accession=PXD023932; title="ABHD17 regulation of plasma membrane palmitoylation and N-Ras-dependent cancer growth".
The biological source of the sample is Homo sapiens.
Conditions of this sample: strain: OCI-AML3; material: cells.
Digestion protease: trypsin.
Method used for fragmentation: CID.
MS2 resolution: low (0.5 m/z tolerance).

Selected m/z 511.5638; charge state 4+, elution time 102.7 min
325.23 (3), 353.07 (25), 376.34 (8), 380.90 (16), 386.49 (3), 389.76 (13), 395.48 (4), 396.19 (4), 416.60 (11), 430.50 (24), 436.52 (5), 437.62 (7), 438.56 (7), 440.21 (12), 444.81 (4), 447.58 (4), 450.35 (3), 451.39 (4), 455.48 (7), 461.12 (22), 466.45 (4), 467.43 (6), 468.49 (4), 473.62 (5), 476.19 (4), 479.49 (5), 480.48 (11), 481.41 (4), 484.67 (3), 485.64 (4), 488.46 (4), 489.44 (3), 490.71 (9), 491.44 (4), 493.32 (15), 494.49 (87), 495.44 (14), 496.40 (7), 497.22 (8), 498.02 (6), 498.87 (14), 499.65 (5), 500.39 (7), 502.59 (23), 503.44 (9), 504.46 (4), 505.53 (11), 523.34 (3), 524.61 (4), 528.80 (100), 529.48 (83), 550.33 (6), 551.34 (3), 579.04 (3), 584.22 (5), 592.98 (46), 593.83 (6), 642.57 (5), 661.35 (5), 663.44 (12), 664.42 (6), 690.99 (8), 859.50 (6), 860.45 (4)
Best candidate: ISHLVLPVQPENALK(+229.16)R - 0.99
Monoisotopic mass: 2042.2203 Da
Precursor error: +2.8 ppm
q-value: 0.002
Protein match: Torsin-1A-interacting protein 1 (TOR1AIP1, Q5JTV8)
Residues: 564-579
Organism: Homo sapiens
Observed mass: 2042.226 Da
Order not fixed by the main ion series: I1-L4, E11-R16
Fragment matches: [(380.90, "b7++"), (430.50, "b8++"), (451.39, "b4"), (461.12, "y10+++"), (480.48, "y6++"), (494.49, "b9++"), (498.87, "y11+++"), (528.80, "y7++"), (550.33, "b5"), (592.98, "y8++"), (663.44, "b6"), (690.99, "y10++ or b13-H2O++"), (859.50, "b8"), (860.45, "b8 iso1")]